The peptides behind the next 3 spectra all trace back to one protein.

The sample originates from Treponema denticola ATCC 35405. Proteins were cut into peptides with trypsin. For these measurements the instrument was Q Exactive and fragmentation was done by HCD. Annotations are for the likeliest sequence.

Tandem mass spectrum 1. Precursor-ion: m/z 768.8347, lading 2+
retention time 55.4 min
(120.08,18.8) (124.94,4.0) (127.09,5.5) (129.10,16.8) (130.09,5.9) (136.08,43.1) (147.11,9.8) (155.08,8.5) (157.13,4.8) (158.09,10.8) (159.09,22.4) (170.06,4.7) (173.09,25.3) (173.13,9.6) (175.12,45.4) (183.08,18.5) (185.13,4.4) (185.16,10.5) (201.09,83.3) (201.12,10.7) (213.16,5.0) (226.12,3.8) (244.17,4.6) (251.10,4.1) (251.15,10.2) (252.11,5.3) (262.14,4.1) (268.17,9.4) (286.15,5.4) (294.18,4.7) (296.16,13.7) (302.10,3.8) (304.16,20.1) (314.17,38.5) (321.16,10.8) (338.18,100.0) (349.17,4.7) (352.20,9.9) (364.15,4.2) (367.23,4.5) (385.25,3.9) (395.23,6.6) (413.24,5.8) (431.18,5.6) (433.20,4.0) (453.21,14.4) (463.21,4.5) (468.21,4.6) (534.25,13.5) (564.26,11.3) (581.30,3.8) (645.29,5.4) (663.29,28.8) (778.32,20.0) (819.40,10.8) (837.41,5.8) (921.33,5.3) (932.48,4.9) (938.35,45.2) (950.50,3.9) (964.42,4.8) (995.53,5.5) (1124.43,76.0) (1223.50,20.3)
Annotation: [(175.12, "y1"), (304.16, "y2"), (433.20, "y3"), (534.25, "y4"), (663.29, "y5"), (778.32, "y6"), (938.35, "y7"), (1124.43, "y8"), (1223.50, "y9"), (201.09, "b2"), (314.17, "b3"), (413.24, "b4"), (158.09, "y1-NH3"), (286.15, "y2-H2O"), (645.29, "y5-H2O"), (921.33, "y7-NH3"), (183.08, "b2-H2O"), (296.16, "b3-H2O"), (395.23, "b4-H2O"), (173.09, "a2"), (385.25, "a4"), (157.13, "AL-CO internal"), (185.13, "AL internal"), (185.16, "LV-CO internal"), (213.16, "LV internal"), (159.09, "imm(W)")]
Candidate: EALVWC[+57.0215]DETEER
Assignment confidence: 99%
Next best: n/a

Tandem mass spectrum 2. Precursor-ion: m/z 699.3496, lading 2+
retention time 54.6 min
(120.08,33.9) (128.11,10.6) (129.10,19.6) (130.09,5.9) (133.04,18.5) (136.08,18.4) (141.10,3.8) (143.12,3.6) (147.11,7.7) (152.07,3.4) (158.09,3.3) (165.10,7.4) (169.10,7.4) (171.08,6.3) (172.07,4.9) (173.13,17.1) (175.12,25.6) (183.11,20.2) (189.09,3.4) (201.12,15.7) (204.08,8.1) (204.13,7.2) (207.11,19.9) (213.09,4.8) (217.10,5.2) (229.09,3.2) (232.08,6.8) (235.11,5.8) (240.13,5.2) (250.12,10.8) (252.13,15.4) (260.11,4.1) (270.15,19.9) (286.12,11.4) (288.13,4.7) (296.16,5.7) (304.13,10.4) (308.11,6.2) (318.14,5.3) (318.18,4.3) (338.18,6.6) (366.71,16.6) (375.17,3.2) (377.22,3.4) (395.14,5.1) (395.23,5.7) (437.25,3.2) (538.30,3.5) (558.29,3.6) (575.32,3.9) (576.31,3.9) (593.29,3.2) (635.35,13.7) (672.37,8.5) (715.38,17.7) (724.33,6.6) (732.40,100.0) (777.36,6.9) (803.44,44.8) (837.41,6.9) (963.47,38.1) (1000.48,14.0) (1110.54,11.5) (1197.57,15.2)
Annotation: [(175.12, "y1"), (338.18, "y2"), (437.25, "y3"), (538.30, "y4"), (635.35, "y5"), (732.40, "y6"), (366.71, "y6^2"), (803.44, "y7"), (963.47, "y8"), (1110.54, "y9"), (1197.57, "y10"), (201.12, "b2"), (158.09, "y1-NH3"), (715.38, "y6-NH3"), (183.11, "b2-H2O"), (270.15, "b3-H2O"), (173.13, "a2"), (141.10, "AP-CO internal"), (169.10, "AP internal"), (171.08, "TS-H2O internal"), (189.09, "TS internal"), (204.08, "C[+57.0215]A-CO internal"), (207.11, "SF-CO internal"), (217.10, "SF-H2O internal"), (232.08, "C[+57.0215]A internal"), (235.11, "SF internal"), (296.16, "PPT internal"), (308.11, "FC[+57.0215] internal"), (395.14, "SFC[+57.0215] internal"), (395.23, "PPTV internal"), (558.29, "PPTVY internal"), (120.08, "imm(F)"), (133.04, "imm(C(cam))"), (136.08, "imm(Y)")]
Candidate: VTSFC[+57.0215]APPTVYR
Assignment confidence: 99%
Next best: n/a
Likely interfering peptide: NGGGIYIMETSTR, 2+, precursor 699.84. Ions: b2 172.07, b3 229.09, b4 286.12, y5 593.29, y6 724.33, y7 837.41, y8 1000.48

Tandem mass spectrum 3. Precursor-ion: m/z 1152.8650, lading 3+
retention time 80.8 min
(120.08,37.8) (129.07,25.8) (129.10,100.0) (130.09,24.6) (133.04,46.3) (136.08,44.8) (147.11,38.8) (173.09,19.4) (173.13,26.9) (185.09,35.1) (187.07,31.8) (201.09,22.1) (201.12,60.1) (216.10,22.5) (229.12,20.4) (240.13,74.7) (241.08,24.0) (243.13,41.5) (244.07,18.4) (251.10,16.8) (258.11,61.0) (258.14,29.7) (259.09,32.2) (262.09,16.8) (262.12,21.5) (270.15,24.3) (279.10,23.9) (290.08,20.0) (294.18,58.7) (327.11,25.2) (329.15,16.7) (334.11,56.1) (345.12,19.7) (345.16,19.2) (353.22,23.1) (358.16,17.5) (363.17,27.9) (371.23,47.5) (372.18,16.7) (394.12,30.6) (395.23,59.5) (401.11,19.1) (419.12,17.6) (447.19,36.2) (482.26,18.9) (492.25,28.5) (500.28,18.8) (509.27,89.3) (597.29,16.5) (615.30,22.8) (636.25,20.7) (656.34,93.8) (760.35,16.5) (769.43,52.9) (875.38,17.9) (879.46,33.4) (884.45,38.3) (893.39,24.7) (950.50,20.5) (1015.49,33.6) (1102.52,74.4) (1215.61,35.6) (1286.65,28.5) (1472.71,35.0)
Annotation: [(147.11, "y1"), (294.18, "y2"), (395.23, "y3"), (509.27, "y4"), (656.34, "y5"), (769.43, "y6"), (884.45, "y7"), (1015.49, "y8"), (1102.52, "y9"), (1215.61, "y10"), (1286.65, "y11"), (1472.71, "y13"), (258.14, "b2"), (371.23, "b3"), (615.30, "b5"), (893.39, "b7"), (129.10, "y1-H2O"), (130.09, "y1-NH3"), (492.25, "y4-NH3"), (240.13, "b2-H2O"), (353.22, "b3-H2O"), (482.26, "b4-H2O"), (597.29, "b5-H2O"), (760.35, "b6-H2O"), (875.38, "b7-H2O"), (129.07, "AG internal"), (173.09, "TA internal"), (173.13, "LS-CO internal"), (187.07, "GE internal"), (201.09, "EA internal"), (201.12, "LS internal"), (216.10, "NT internal"), (229.12, "DL internal"), (241.08, "EE-H2O internal"), (243.13, "IE internal"), (244.07, "C[+57.0215]T-H2O internal"), (251.10, "DY-CO internal"), (258.11, "AGE internal"), (259.09, "EE internal"), (262.09, "C[+57.0215]T internal"), (262.12, "FN internal"), (279.10, "DY internal"), (290.08, "EC[+57.0215] internal"), (329.15, "AGEA internal"), (334.11, "SMD internal"), (345.16, "FNT-H2O internal"), (358.16, "IED internal"), (363.17, "FNT internal"), (372.18, "LEE internal"), (394.12, "DYD internal"), (401.11, "EEC[+57.0215]-H2O internal"), (419.12, "EEC[+57.0215] internal"), (447.19, "LSMD internal"), (120.08, "imm(F)"), (133.04, "imm(C(cam))"), (136.08, "imm(Y)")]
Candidate: EKIEDYDLSSLEEC[+57.0215]TTAGEALSMDIFNTFK
Assignment confidence: 99%
Next best: n/a

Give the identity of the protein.
AMP-binding protein (TDE_0040, Q73RP5).

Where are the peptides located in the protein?
EALVWCDETEER (48-59), VTSFCAPPTVYR (289-300), EKIEDYDLSSLEECTTAGEALSMDIFNTFK (305-334).

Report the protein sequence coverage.
54 of its 550 residues (10%).